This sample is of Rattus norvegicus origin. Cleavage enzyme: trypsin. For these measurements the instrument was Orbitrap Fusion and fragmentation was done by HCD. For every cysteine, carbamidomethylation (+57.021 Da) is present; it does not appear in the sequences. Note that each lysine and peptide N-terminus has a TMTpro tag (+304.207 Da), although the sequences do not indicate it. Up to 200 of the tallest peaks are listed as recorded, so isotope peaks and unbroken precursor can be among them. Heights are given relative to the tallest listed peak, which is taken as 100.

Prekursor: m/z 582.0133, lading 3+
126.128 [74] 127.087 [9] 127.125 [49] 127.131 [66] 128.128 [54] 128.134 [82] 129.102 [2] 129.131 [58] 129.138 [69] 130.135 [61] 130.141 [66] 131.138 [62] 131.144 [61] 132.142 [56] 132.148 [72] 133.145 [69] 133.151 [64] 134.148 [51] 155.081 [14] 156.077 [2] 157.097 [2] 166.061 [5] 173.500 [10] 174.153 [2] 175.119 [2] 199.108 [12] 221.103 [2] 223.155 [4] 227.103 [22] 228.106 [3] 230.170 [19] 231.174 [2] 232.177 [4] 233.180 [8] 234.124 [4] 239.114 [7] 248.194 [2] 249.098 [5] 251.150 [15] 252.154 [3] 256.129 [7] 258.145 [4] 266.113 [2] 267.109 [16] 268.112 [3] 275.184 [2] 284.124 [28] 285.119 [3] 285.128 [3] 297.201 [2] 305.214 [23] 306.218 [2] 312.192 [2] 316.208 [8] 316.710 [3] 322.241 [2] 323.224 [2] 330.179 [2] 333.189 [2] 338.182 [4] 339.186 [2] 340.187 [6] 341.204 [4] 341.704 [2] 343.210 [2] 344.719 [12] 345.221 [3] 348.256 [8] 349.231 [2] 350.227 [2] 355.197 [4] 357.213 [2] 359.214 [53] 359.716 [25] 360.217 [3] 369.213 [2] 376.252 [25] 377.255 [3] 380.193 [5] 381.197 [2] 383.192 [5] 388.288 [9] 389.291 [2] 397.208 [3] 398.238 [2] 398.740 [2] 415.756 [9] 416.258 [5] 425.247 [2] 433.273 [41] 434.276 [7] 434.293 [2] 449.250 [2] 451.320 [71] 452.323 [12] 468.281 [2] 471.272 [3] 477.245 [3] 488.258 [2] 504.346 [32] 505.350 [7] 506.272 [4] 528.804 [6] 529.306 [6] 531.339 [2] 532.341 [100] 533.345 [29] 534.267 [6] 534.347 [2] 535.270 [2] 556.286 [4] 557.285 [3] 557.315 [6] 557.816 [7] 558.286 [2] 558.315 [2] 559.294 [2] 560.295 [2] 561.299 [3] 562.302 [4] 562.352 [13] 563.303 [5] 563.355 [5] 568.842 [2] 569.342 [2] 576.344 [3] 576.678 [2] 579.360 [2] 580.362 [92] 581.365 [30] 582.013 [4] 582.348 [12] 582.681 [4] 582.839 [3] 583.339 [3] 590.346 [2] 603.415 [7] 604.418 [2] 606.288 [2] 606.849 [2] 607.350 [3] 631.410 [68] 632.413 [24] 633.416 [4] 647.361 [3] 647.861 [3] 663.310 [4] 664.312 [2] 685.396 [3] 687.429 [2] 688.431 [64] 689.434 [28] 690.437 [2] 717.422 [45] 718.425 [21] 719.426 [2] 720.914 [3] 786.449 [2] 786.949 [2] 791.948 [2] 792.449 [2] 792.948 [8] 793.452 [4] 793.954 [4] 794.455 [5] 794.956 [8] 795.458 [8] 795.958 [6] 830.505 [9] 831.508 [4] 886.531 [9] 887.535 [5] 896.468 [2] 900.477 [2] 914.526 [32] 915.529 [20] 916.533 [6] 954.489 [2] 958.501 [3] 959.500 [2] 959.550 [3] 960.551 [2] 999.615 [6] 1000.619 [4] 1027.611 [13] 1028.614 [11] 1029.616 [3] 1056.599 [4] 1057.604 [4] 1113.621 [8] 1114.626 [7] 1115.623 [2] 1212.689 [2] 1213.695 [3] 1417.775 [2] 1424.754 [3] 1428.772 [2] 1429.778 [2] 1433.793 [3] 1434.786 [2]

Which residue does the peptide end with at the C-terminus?
The residue is lysine (K).

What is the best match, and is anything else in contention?
AGVVGPELHEK, 0.99

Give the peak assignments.
reporter 126.128, internal-GP-CO 127.087, reporter 127.125, reporter 127.131, reporter 128.128, reporter 128.134, internal-GV-CO 129.102, reporter 129.131, reporter 129.138, reporter 130.135, reporter 130.141, reporter 131.138, reporter 131.144, reporter 132.142, reporter 132.148, reporter 133.145, reporter 133.151, reporter 134.148, internal-GP 155.081, internal-GV 157.097, internal-PE-CO 199.108, internal-LH-CO 223.155, internal-PE 227.103, internal-PE M+1 228.106, internal-HE-CO 239.114, internal-HE-H2O 249.098, internal-LH 251.150, internal-LH M+1 252.154, internal-GPE-H2O 266.113, internal-HE 267.109, internal-HE M+1 268.112, internal-GPE 284.124, internal-GPE M+1 285.128, tag ion 305.214, tag ion M+1 306.218, internal-PEL 340.187, a1 348.256, y3²⁺ 359.214, y3²⁺ M+1 359.716, y3²⁺ M+2 360.217, b1 376.252, b1 M+1 377.255, internal-ELH 380.193, internal-ELH M+1 381.197, internal-VGPE 383.192, internal-GPEL 397.208, y4²⁺ 415.756, y4²⁺ M+1 416.258, b2 433.273, b2 M+1 434.276, y1-NH3 434.293, y1 451.320, y1 M+1 452.323, y5-H2O²⁺ 471.272, internal-PELH 477.245, a3 504.346, a3 M+1 505.350, y6²⁺ 528.804, y6²⁺ M+1 529.306, b3 532.341, b3 M+1 533.345, b3 M+2 534.347, y7²⁺ 557.315, y7²⁺ M+1 557.816, y7²⁺ M+2 558.315, y2-H2O 562.352, y2-H2O M+1 563.355, y2 580.362, y2 M+1 581.365, prec³⁺ 582.013, a4 603.415, a4 M+1 604.418, internal-PELHE 606.288, y8²⁺ 606.849, b4 631.410, b4 M+1 632.413, b4 M+2 633.416, b10²⁺ 647.361, b10²⁺ M+1 647.861, b5 688.431, b5 M+1 689.434, b5 M+2 690.437, y3 717.422, y3 M+1 718.425, y3 M+2 719.426, y4 830.505, y4 M+1 831.508, a7 886.531, a7 M+1 887.535, b7 914.526, b7 M+1 915.529, b7 M+2 916.533, y5 959.550, y5 M+1 960.551, a8 999.615, a8 M+1 1000.619, b8 1027.611, b8 M+1 1028.614, b8 M+2 1029.616, y6 1056.599, y6 M+1 1057.604, y7 1113.621, y7 M+1 1114.626, y7 M+2 1115.623, y8 1212.689, y8 M+1 1213.695

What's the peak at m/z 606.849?
The peak at m/z 606.849 comes from y8²⁺, that is, the last 8 residues (VGPELHEK), charge 2+.

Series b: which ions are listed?
b1, b2, b3, b4, b5, b7, b8 and b10.